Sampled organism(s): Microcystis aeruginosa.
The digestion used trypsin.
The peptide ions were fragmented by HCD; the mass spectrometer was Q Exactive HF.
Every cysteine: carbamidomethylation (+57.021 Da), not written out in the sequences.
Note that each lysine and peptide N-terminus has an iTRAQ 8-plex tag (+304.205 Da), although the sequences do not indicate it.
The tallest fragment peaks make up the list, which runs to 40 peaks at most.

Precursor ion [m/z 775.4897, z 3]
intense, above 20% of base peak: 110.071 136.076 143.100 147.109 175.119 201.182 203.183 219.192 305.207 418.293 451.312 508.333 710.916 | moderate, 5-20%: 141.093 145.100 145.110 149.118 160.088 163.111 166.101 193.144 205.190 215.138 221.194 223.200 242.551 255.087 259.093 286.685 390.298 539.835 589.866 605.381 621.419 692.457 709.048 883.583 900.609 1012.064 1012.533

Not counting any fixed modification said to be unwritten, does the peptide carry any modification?
None to report.

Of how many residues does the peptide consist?
Number of residues: 17.

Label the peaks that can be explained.
451.312 -> y1, 508.333 -> y2, 621.419 -> y3, 692.457 -> y4, 418.293 -> b1, 883.583 -> b6, 589.866 -> b9++, 710.916 -> b11++, 390.298 -> a1, 215.138 -> int(TL), 110.071 -> immonium H, 305.207 -> tag ion

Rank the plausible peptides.
1. IPLALAHGTLEVLALGK (confidence 99%)

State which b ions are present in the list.
b1, b6, b9 and b11.

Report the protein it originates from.
Squalene/phytoene synthase (MAE_33550, B0JM92), residues 236 to 252.

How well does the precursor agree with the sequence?
theoretical_mz=775.4890; error=+0.9 ppm.

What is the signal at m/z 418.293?
Identity of m/z 418.293: b1 - the first residue (I), charge 1+.